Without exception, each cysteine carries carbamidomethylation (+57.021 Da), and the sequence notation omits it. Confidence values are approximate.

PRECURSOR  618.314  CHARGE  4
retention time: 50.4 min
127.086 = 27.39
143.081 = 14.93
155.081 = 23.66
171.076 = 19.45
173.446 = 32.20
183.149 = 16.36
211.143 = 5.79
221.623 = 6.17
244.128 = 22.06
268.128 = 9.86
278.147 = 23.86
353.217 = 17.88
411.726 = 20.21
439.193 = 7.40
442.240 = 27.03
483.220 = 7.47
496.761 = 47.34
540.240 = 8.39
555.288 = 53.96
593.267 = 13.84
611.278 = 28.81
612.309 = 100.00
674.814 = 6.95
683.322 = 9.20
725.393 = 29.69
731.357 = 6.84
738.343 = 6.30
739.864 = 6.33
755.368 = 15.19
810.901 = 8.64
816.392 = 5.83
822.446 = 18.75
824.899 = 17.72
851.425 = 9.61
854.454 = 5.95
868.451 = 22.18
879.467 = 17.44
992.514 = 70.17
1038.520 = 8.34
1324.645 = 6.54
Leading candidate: GPP[Oxidation]GSAGAP[Oxidation]GKDGLNGLP[Oxidation]GPIGP[Oxidation]P[Oxidation]GPR 0.60
Precursor neutral mass: 2469.227 Da
Fragment annotation: 127.086: a2, 143.081: internal P[Oxidation]G-28, 155.081: b2, 171.076: internal P[Oxidation]G, 183.149: internal PI-28, 211.143: internal PI, 221.623: y4(2+), 244.128: internal KD, 268.128: b3, 278.147: y5(2+), 411.726: y8(2+), 442.240: y4, 483.220: b6, 496.761: y10(2+), 540.240: b7, 555.288: y5, 593.267: b8-18, 611.278: b8, 612.309: y6, 674.814: b16-17(2+), 683.322: b16(2+), 725.393: y7, 731.357: b17-17(2+), 739.864: b17(2+), 816.392: b19-17(2+), 822.446: y8, 824.899: b19(2+), 879.467: y9, 992.514: y10

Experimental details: The sample comes from Homo sapiens. Proteins were proteolysed with trypsin. Setup: Orbitrap Fusion, HCD.